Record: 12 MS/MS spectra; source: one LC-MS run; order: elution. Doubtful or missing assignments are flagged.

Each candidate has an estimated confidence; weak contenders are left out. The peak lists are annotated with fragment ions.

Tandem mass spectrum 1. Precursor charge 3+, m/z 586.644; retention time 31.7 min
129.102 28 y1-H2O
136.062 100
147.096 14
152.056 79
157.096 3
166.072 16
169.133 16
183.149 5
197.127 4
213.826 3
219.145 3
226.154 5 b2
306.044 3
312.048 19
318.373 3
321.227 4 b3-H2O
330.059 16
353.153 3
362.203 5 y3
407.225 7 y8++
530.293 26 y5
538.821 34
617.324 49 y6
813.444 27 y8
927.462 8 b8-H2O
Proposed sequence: KPIS[Phospho]PVKDPVSPASQK
Conf.: 90%
Other contenders: none
Precursor neutral mass: 1756.910 Da
Stretches of unproven order: K1-P2, I3-D8, P9-V10, P12-A13, S14-K16

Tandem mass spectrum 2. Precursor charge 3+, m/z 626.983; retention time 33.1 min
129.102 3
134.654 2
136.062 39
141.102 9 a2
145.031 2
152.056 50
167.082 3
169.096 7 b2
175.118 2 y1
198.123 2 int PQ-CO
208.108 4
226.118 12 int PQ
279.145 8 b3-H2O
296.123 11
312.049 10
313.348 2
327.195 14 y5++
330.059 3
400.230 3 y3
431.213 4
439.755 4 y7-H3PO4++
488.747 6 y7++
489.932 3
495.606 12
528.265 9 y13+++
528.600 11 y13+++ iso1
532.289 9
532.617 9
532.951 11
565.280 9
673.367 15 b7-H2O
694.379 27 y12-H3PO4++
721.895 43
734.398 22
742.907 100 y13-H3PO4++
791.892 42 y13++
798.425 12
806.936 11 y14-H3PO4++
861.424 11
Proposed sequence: APQPPSLPDRS[Phospho]PRPQR
Conf.: 90%
Other contenders: none
Precursor neutral mass: 1877.927 Da
Stretches of unproven order: A1-P2, P4-D9, R10-S11, P12-R13, P14-Q15

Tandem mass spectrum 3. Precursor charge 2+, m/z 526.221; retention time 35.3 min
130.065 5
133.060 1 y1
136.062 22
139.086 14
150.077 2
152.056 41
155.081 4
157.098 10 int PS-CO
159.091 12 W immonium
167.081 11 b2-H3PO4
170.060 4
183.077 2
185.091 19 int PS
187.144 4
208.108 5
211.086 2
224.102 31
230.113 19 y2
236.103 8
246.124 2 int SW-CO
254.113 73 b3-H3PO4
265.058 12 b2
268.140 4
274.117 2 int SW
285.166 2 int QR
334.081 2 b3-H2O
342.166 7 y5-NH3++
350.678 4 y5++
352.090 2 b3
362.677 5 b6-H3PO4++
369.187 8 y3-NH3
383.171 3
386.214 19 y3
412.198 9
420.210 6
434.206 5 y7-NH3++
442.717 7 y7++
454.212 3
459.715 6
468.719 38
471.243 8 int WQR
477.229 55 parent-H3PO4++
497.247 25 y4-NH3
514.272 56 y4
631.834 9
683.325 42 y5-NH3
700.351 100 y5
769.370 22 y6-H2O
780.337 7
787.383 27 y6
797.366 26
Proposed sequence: S[Phospho]PSWQRPN
Conf.: 99%
Other contenders: none
Precursor neutral mass: 1050.427 Da
Stretches of unproven order: none

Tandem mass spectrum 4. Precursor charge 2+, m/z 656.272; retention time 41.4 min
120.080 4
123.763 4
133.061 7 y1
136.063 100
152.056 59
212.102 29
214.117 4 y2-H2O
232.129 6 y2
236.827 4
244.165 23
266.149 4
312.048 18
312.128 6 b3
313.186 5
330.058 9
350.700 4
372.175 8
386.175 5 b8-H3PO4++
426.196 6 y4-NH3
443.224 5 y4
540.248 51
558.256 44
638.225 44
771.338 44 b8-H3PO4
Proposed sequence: SSHYGGS[Phospho]LPNVN
Conf.: 65%
Other contenders: S[Phospho]SHYGGSLPNVN 5%
Too few site-determining ions to place the modification firmly.
Precursor neutral mass: 1310.529 Da

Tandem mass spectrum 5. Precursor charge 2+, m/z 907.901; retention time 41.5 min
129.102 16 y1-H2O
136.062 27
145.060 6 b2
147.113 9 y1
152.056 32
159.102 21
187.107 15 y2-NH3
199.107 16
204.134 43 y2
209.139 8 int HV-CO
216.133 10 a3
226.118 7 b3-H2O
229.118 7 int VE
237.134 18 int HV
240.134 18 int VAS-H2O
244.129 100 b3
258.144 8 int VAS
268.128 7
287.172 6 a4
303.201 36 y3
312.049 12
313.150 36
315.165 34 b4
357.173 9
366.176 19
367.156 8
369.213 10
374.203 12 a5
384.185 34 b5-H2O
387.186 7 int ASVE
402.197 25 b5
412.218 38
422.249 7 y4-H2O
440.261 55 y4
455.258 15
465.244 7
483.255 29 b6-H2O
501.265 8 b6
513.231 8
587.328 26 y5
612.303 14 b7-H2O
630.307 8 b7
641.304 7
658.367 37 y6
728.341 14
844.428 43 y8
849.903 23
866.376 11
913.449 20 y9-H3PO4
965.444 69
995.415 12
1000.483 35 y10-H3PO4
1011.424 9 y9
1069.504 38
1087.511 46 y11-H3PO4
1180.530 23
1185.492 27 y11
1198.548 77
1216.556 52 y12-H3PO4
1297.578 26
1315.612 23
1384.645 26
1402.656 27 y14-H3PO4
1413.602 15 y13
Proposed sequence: SGVASVESSS[Phospho]GEAFHVGK
Conf.: 98%
Other contenders: none
Precursor neutral mass: 1813.787 Da
Stretches of unproven order: S1-G2, G11-E12

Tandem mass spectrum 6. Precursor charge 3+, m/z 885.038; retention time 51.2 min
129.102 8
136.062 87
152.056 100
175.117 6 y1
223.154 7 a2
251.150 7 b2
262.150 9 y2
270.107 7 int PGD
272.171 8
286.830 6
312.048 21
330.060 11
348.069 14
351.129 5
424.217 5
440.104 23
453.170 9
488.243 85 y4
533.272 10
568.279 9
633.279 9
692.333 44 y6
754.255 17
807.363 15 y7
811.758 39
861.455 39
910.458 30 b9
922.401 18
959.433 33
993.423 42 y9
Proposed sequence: HIGLDSSSIGS[Phospho]GPGDAEADDGFPESR
Conf.: 75%
Other contenders: none
Precursor neutral mass: 2652.092 Da

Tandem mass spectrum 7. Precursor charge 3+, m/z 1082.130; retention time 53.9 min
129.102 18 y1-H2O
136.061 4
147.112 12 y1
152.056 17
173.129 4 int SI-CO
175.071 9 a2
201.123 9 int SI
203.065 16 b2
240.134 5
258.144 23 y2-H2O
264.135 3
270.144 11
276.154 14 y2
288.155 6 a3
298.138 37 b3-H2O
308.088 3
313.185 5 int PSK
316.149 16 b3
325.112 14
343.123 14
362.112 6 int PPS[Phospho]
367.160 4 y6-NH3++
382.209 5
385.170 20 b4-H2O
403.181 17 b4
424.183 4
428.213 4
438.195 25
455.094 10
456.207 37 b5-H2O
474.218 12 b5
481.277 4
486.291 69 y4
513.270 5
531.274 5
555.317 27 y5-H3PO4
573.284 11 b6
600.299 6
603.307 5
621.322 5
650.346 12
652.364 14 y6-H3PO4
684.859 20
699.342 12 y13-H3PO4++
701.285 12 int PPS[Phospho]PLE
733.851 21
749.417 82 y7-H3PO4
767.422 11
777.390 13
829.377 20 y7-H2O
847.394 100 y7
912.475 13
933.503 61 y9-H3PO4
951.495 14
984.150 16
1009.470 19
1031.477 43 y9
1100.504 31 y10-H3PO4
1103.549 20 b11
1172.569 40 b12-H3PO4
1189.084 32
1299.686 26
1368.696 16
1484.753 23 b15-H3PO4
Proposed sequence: DSISAVSSEKVS[Phospho]PSKS[Phospho]PSLS[Phospho]PSPPS[Phospho]PLEK
Conf.: 75%
Other contenders: DSISAVSSEKVSPS[Phospho]KS[Phospho]PSLS[Phospho]PSPPS[Phospho]PLEK 15%; DSISAVSSEKVS[Phospho]PS[Phospho]KSPSLS[Phospho]PSPPS[Phospho]PLEK 5%
Too few site-determining ions to place the modification firmly.
Precursor neutral mass: 3243.368 Da

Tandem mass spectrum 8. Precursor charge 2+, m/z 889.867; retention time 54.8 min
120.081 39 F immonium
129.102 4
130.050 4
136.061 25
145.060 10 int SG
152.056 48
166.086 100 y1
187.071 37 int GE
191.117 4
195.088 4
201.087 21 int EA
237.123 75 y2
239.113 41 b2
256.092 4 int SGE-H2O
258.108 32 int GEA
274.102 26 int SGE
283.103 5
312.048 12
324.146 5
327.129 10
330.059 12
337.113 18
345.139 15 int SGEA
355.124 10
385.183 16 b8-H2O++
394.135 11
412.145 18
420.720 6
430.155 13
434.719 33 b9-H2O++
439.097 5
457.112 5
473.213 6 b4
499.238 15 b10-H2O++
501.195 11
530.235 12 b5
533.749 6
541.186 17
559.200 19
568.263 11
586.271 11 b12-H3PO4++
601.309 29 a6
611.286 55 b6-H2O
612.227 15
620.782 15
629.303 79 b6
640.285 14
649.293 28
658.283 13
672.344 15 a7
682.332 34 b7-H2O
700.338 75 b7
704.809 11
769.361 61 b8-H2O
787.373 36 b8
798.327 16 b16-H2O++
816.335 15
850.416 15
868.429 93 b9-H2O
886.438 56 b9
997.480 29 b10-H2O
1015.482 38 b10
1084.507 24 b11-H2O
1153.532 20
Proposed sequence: HTFSGVASVESS[Phospho]SGEAF
Conf.: 50%
Other contenders: HTFSGVASVES[Phospho]SSGEAF 35%; HTFSGVASVESSS[Phospho]GEAF 10%
Too few site-determining ions to place the modification firmly.
Precursor neutral mass: 1777.719 Da

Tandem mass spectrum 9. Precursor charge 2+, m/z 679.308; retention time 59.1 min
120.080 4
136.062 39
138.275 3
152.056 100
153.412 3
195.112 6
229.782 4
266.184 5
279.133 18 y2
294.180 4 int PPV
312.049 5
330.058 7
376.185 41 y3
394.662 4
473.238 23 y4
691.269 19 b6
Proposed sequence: SET[Phospho]PPVPPPPPY
Conf.: 65%
Other contenders: S[Phospho]ETPPVPPPPPY 15%
Too few site-determining ions to place the modification firmly.
Precursor neutral mass: 1356.601 Da

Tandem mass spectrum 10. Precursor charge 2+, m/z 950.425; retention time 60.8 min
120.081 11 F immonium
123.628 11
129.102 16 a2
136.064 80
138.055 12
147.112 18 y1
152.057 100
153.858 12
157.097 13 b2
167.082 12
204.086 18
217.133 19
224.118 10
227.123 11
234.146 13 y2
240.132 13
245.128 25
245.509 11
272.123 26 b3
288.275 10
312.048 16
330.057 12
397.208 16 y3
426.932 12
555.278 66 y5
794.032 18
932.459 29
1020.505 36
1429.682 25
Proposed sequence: VGDTPFYADS[Phospho]LVGTYSK
Conf.: 85%
Other contenders: none
Precursor neutral mass: 1898.835 Da
Stretches of unproven order: V1-G2, T4-V12, G13-T14

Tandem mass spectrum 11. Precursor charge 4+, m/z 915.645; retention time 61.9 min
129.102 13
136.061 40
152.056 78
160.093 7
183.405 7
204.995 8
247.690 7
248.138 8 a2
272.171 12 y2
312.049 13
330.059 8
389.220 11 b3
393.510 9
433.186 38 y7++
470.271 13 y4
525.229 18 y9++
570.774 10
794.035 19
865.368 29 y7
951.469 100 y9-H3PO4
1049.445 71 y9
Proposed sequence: QFIAAQNLGPASGHGT[Phospho]PASS[Phospho]PSSSSLPSPMS[Phospho]PTPR
Conf.: 15%
Other contenders: QFIAAQNLGPAS[Phospho]GHGTPASS[Phospho]PSSSSLPSPMS[Phospho]PTPR 10%
Too few site-determining ions to place the modification firmly.
Precursor neutral mass: 3658.551 Da

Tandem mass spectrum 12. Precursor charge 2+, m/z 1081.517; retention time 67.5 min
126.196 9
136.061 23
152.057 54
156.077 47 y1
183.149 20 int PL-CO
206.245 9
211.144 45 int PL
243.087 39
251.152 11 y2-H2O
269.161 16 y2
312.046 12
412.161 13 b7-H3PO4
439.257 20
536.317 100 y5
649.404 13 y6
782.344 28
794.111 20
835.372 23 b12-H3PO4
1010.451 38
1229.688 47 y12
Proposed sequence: GGGGGGS[Phospho]PGPTAGPEPLSLPGILH
Conf.: 85%
Other contenders: none
Precursor neutral mass: 2161.019 Da
Stretches of unproven order: G1-A12, G13-S18, P20-I22

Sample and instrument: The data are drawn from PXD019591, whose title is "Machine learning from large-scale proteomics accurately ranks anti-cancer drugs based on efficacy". Sample organism: Homo sapiens. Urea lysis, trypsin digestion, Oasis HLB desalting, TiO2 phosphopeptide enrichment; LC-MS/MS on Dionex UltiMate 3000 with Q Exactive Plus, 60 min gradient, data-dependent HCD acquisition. Experimental condition: material: cancer cell line. Peptides were generated by digestion with trypsin. Instrument for these spectra: Q Exactive Plus.